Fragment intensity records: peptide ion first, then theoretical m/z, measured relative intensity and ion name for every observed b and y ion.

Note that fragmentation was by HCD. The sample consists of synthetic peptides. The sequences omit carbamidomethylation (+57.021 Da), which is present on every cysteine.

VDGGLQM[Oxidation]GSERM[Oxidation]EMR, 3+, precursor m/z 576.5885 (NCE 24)
215.103 ... 233 [b2]
272.124 ... 26 [b3]
306.159 ... 28 [y2]
329.146 ... 9 [b4]
442.230 ... 21 [b5]
506.221 ... 65 [y8++]
579.739 ... 120 [y9++]
643.768 ... 350 [y10++]
700.310 ... 118 [y11++]
711.803 ... 12 [b13++]
728.821 ... 100 [y12++]
757.331 ... 999 [y13++]
814.845 ... 837 [y14++]

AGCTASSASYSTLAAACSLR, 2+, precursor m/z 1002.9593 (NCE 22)
175.119 ... 150 [y1]
288.203 ... 42 [y2]
289.096 ... 112 [b3]
375.235 ... 194 [y3]
390.144 ... 103 [b4]
461.181 ... 305 [b5]
535.266 ... 471 [y4]
548.213 ... 225 [b6]
606.303 ... 644 [y5]
635.245 ... 105 [b7]
677.340 ... 759 [y6]
706.282 ... 290 [b8]
748.377 ... 987 [y7]
793.315 ... 191 [b9]
858.915 ... 69 [y17++]
861.461 ... 325 [y8]
938.930 ... 80 [y18++]
956.378 ... 175 [b10]
962.509 ... 371 [y9]
967.441 ... 38 [y19++]
1043.410 ... 96 [b11]
1049.541 ... 942 [y10]
1144.458 ... 41 [b12]
1212.604 ... 508 [y11]
1257.542 ... 148 [b13]
1299.636 ... 999 [y12]
1328.579 ... 188 [b14]
1370.673 ... 459 [y13]
1399.616 ... 142 [b15]
1457.705 ... 419 [y14]
1470.653 ... 88 [b16]
1544.737 ... 588 [y15]
1615.774 ... 132 [y16]
1716.822 ... 51 [y17]

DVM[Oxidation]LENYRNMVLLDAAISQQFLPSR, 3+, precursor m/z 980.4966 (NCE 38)
175.119 ... 298 [y1]
215.103 ... 86 [b2]
262.151 ... 46 [y2]
310.182 ... 70 [y5++]
359.204 ... 999 [y3]
362.138 ... 229 [b3]
472.288 ... 249 [y4]
475.222 ... 31 [b4]
576.261 ... 76 [b9++]
619.356 ... 141 [y5]
641.781 ... 89 [b10++]
691.316 ... 37 [b11++]
747.415 ... 94 [y6]
747.858 ... 33 [b12++]
875.473 ... 116 [y7]
962.505 ... 466 [y8]
1075.589 ... 234 [y9]
1146.627 ... 171 [y10]
1151.515 ... 97 [b9]
1217.664 ... 123 [y11]
1282.555 ... 104 [b10]
1289.676 ... 38 [y22++]
1332.691 ... 115 [y12]
1381.624 ... 103 [b11]
1445.775 ... 46 [y13]
1494.708 ... 45 [b12]

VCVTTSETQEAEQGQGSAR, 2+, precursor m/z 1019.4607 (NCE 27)
175.119 ... 125 [y1]
246.156 ... 133 [y2]
260.106 ... 999 [b2]
333.188 ... 100 [y3]
359.175 ... 486 [b3]
390.210 ... 532 [y4]
460.222 ... 330 [b4]
518.268 ... 157 [y5]
561.270 ... 91 [b5]
575.290 ... 718 [y6]
648.302 ... 60 [b6]
703.348 ... 609 [y7]
739.329 ... 17 [y14++]
777.345 ... 157 [b7]
789.853 ... 39 [y15++]
832.391 ... 639 [y8]
840.377 ... 80 [y16++]
878.392 ... 102 [b8]
889.911 ... 70 [y17++]
903.428 ... 840 [y9]
969.927 ... 43 [y18++]
1006.451 ... 98 [b9]
1032.470 ... 663 [y10]
1135.494 ... 170 [b10]
1160.529 ... 525 [y11]
1206.531 ... 80 [b11]
1261.577 ... 908 [y12]
1335.573 ... 85 [b12]
1390.619 ... 506 [y13]
1463.632 ... 54 [b13]
1477.651 ... 802 [y14]
1578.699 ... 512 [y15]
1648.712 ... 20 [b15]
1679.747 ... 578 [y16]
1778.815 ... 207 [y17]

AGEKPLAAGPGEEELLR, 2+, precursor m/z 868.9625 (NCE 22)
129.066 ... 12 [b2]
175.119 ... 114 [y1]
258.108 ... 55 [b3]
288.203 ... 29 [y2]
386.203 ... 313 [b4]
401.287 ... 42 [y3]
483.256 ... 37 [b5]
530.330 ... 44 [y4]
596.340 ... 143 [b6]
659.372 ... 55 [y5]
667.377 ... 316 [b7]
676.364 ... 235 [y13++]
738.414 ... 428 [b8]
740.412 ... 262 [y14++]
795.436 ... 183 [b9]
804.933 ... 56 [y15++]
942.489 ... 205 [y8]
999.511 ... 480 [y9]
1070.548 ... 291 [y10]
1078.553 ... 25 [b12]
1141.585 ... 156 [y11]
1207.595 ... 51 [b13]
1254.669 ... 52 [y12]
1336.638 ... 26 [b14]
1351.722 ... 999 [y13]
1562.806 ... 51 [b16]

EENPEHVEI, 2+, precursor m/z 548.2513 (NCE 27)
132.102 ... 421 [y1]
259.092 ... 314 [b2]
261.145 ... 45 [y2]
362.187 ... 314 [y6++]
373.135 ... 73 [b3]
419.209 ... 63 [y7++]
497.272 ... 179 [y4]
626.314 ... 83 [y5]
723.367 ... 999 [y6]
736.290 ... 33 [b6]
835.358 ... 80 [b7]
837.410 ... 486 [y7]
964.401 ... 134 [b8]

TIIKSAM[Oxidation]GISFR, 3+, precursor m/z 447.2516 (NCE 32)
175.119 ... 231 [y1]
215.139 ... 451 [b2]
272.179 ... 60 [b5++]
322.187 ... 85 [y2]
363.684 ... 31 [y6++]
399.202 ... 17 [y7++]
409.219 ... 691 [y3]
506.766 ... 798 [y9++]
522.303 ... 216 [y4]
563.308 ... 482 [y10++]
579.325 ... 531 [y5]
614.387 ... 16 [b6]
619.850 ... 33 [y11++]
726.360 ... 130 [y6]
797.397 ... 190 [y7]
818.444 ... 13 [b8]
884.429 ... 999 [y8]
1012.524 ... 86 [y9]

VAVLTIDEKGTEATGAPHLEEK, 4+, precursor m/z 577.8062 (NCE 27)
147.113 ... 240 [y1]
171.113 ... 996 [b2]
270.181 ... 381 [b3]
276.155 ... 139 [y2]
376.701 ... 185 [y6++]
405.198 ... 120 [y3]
491.254 ... 119 [y9++]
571.276 ... 165 [y16+++]
591.293 ... 102 [y11++]
608.971 ... 188 [y17+++]
642.653 ... 999 [y18+++]
670.328 ... 192 [y13++]
680.348 ... 965 [y19+++]
713.371 ... 864 [y20+++]
734.376 ... 166 [y14++]
737.050 ... 286 [y21+++]
752.394 ... 775 [y6]
827.438 ... 178 [b17++]
856.410 ... 303 [y16++]
880.452 ... 197 [y8]
912.952 ... 229 [y17++]
963.476 ... 430 [y18++]
1020.018 ... 179 [y19++]

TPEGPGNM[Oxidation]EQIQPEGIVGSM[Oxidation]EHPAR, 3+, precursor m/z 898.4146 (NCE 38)
175.119 ... 427 [y1]
199.108 ... 619 [b2]
246.156 ... 58 [y2]
328.150 ... 182 [b3]
343.209 ... 999 [y3]
385.172 ... 166 [b4]
450.703 ... 45 [y8++]
480.268 ... 878 [y4]
500.237 ... 92 [y9++]
539.246 ... 64 [b6]
609.310 ... 212 [y5]
653.289 ... 431 [b7]
698.338 ... 66 [y13++]
756.346 ... 58 [y6]
800.324 ... 347 [b8]
843.378 ... 157 [y7]
900.399 ... 494 [y8]
929.367 ... 376 [b9]
999.468 ... 324 [y9]
1057.426 ... 443 [b10]
1169.573 ... 182 [y11]
1298.568 ... 138 [b12]
1395.669 ... 321 [y13]

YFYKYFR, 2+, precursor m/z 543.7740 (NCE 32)
175.119 ... 74 [y1]
307.176 ... 39 [y4++]
311.139 ... 261 [b2]
322.187 ... 53 [y2]
388.708 ... 176 [y5++]
462.242 ... 290 [y6++]
474.202 ... 13 [b3]
485.251 ... 346 [y3]
602.297 ... 11 [b4]
613.346 ... 434 [y4]
765.361 ... 11 [b5]
776.409 ... 999 [y5]
912.429 ... 5 [b6]
923.477 ... 172 [y6]

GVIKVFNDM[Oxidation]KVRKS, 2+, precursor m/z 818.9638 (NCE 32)
157.097 ... 174 [b2]
270.181 ... 331 [b3]
390.246 ... 316 [y3]
398.276 ... 158 [b4]
489.314 ... 155 [y4]
497.345 ... 890 [b5]
644.413 ... 223 [b6]
684.377 ... 617 [y11++]
740.919 ... 362 [y12++]
764.445 ... 321 [y6]
766.443 ... 260 [b13++]
873.483 ... 92 [b8]
993.515 ... 341 [y8]
1140.583 ... 999 [y9]
1239.651 ... 581 [y10]
1367.746 ... 182 [y11]

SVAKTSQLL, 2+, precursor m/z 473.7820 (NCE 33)
132.102 ... 956 [y1]
187.108 ... 999 [b2]
245.186 ... 441 [y2]
258.145 ... 116 [b3]
287.663 ... 10 [b6++]
351.693 ... 52 [b7++]
373.245 ... 24 [y3]
380.732 ... 10 [y7++]
386.240 ... 140 [b4]
408.235 ... 91 [b8++]
460.277 ... 23 [y4]
487.287 ... 194 [b5]
561.324 ... 32 [y5]
574.320 ... 127 [b6]
689.419 ... 120 [y6]
702.378 ... 827 [b7]
760.456 ... 756 [y7]
815.462 ... 135 [b8]
859.525 ... 12 [y8]

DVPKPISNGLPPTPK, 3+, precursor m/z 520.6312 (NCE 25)
147.113 ... 12 [y1]
215.103 ... 246 [b2]
244.166 ... 39 [y2]
270.163 ... 187 [y5++]
326.705 ... 10 [y6++]
426.235 ... 16 [b8++]
442.266 ... 28 [y4]
454.745 ... 68 [b9++]
511.287 ... 11 [b10++]
539.319 ... 999 [y5]
560.822 ... 106 [y11++]
624.869 ... 22 [y12++]
652.403 ... 25 [y6]
673.396 ... 850 [y13++]
709.424 ... 39 [y7]
823.467 ... 14 [y8]
908.484 ... 225 [b9]
910.499 ... 21 [y9]
1021.568 ... 27 [b10]
1120.636 ... 170 [y11]